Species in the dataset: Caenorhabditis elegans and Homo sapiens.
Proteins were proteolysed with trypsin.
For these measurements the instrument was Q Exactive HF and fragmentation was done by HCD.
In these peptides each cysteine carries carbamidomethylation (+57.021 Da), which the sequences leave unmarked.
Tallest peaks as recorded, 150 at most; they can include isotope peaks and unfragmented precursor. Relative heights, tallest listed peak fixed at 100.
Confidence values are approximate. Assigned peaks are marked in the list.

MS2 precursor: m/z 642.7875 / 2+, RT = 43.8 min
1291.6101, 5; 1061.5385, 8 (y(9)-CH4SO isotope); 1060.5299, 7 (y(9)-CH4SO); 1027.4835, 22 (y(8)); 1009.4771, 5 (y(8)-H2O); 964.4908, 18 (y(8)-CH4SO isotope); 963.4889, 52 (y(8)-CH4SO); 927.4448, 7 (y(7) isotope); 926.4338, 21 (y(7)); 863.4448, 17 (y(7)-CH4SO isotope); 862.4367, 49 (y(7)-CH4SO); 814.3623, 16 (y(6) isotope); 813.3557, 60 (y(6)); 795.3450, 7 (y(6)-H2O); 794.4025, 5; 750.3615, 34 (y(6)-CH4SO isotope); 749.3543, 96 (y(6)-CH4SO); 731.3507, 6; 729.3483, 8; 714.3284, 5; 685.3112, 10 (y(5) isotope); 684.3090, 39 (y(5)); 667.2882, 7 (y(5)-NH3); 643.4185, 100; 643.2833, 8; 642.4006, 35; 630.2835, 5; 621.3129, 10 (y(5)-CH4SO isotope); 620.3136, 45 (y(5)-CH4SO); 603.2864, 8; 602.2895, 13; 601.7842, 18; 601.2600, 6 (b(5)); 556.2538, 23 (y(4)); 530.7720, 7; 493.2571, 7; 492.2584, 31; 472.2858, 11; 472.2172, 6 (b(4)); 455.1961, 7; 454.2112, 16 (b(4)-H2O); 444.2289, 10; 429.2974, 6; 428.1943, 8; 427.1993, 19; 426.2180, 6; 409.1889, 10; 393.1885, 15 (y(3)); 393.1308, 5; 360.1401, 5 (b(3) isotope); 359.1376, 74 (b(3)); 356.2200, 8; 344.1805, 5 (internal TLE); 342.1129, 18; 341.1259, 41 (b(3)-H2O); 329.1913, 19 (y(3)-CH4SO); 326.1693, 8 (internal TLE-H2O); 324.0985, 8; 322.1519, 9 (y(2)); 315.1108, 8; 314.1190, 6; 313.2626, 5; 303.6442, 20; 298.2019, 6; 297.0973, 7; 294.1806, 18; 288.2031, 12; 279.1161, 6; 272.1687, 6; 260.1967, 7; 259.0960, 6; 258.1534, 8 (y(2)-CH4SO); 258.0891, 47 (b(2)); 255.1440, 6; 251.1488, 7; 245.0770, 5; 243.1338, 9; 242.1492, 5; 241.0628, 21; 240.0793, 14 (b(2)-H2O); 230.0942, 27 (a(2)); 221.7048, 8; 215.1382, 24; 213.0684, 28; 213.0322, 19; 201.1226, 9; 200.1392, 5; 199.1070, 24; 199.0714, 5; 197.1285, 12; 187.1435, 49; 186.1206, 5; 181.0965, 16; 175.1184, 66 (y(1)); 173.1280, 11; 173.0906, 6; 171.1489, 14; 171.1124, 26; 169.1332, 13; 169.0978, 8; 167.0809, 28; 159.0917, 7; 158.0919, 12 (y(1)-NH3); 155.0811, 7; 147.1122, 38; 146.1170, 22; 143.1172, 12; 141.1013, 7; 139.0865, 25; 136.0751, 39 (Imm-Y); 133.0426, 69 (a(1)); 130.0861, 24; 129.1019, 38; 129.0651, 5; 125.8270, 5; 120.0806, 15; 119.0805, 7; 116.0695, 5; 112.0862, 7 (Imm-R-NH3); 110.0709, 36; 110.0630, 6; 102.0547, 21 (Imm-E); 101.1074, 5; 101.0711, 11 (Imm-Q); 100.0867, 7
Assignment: CPTLEQYAM[Oxidation]R - 99%
Chemical formula: C53H85N15O18S2
Theoretical neutral mass: 1283.5638 Da
Share of listed intensity explained: 49%
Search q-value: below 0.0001
Organism: Homo sapiens
Observed mass: 1283.560 Da
Residues whose order the peaks leave open: C1-P2